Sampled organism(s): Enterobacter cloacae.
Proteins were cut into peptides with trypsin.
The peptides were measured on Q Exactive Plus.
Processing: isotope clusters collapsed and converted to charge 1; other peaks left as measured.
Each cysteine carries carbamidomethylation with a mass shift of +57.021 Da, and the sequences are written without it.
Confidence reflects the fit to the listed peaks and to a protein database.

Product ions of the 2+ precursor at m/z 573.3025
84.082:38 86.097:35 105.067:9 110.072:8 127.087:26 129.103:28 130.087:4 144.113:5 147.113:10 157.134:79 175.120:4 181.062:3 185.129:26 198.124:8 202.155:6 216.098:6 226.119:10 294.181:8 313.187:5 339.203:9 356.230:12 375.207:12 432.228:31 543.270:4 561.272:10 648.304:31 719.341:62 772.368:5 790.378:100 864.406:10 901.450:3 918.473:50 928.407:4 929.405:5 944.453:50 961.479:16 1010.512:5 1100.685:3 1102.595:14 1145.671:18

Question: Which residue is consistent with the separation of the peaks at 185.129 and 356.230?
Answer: Taking the difference yields 171.101, in agreement with lysine (K) with carbamylation, residue mass 171.101.

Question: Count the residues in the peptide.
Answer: Its length is 11 residues.

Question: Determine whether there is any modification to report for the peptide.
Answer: Yes, it bears carbamylation on K3.

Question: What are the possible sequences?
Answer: AIK(+43.01)AASEGPMK, probability 0.90

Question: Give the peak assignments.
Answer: 790.378 (y8); 157.134 (a2); 719.341 (y7); 944.453 (y9-NH3); 84.082 (imm. K-NH3); 86.097 (imm. L/I); 432.228 (y4); 648.304 (y6); 129.103 (y1-H2O); 185.129 (b2); 961.479 (y9); 375.207 (y3); 356.230 (b3); 147.113 (y1); 561.272 (y5); 339.203 (b3-NH3); 772.368 (y8-H2O); 130.087 (y1-NH3)

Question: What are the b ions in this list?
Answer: b2 and b3.

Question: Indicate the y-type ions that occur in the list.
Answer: y1, y3, y4, y5, y6, y7, y8 and y9.